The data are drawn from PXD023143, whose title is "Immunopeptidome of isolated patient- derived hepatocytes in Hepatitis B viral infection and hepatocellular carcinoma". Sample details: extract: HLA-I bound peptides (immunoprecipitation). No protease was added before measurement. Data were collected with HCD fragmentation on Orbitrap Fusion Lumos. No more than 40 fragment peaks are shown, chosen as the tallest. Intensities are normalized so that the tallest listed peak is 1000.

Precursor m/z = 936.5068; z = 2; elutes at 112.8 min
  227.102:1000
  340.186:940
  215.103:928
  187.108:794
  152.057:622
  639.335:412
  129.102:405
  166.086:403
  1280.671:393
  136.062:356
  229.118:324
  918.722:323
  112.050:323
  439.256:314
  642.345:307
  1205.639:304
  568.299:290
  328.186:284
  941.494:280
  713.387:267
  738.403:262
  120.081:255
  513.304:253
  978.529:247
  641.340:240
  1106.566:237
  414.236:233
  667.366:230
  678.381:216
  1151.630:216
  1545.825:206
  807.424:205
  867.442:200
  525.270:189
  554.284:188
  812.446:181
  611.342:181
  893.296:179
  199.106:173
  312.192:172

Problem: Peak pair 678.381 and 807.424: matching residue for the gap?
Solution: The step is 129.043; glutamate (E) has residue mass 129.043 and matches it.

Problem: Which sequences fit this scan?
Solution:
1. DVLPEIVEAVEGKVEVF [99%]

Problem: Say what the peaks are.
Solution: 120.081 is imm F | 166.086 is y1 | 187.108 is a2 | 215.103 is b2 | 328.186 is b3 | 340.186 is internal-LPE | 414.236 is internal-VEGK | 439.256 is internal-VLPE | 554.284 is b5 | 568.299 is internal-PEIVE | 639.335 is internal-PEIVEA | 667.366 is b6 | 678.381 is y6 | 807.424 is y7 | 1106.566 is y10 | 1205.639 is y11

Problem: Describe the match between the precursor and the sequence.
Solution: Referenced to the computed m/z of 936.5037, the error is +3.3 ppm.

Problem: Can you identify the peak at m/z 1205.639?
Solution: The m/z 1205.639 peak is y11, meaning the last 11 residues (VEAVEGKVEVF), charge 1+.

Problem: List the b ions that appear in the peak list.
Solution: b2, b3, b5 and b6.